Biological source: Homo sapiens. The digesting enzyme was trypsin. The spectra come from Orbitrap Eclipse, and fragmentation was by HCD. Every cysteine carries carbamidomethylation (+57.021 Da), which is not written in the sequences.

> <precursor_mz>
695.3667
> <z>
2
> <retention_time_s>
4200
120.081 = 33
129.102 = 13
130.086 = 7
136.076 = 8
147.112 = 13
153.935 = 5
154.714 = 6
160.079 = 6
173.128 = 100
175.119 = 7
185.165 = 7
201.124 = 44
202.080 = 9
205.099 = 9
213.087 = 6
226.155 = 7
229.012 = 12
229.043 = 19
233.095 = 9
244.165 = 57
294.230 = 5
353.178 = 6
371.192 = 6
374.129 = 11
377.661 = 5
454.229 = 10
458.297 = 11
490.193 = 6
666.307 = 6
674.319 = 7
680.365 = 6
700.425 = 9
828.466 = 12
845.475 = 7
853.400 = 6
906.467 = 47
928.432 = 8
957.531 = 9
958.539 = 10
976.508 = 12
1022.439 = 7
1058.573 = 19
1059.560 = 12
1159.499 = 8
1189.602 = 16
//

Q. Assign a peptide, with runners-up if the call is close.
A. {"SIMTEQLETIPK": 0.99}

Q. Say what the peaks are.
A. 129.102 (y1-H2O); 130.086 (y1-NH3); 147.112 (y1); 173.128 (a2); 201.124 (b2); 205.099 (internal MT-CO); 226.155 (y2-H2O); 233.095 (internal MT); 244.165 (y2); 371.192 (internal EQL); 458.297 (y4); 490.193 (internal MTEQ); 700.425 (y6); 957.531 (y8); 958.539 (y8 13C); 1058.573 (y9); 1189.602 (y10)

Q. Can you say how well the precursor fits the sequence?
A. The calculated m/z is 695.3683, so the error is -2.4 ppm.

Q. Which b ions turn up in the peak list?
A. b2.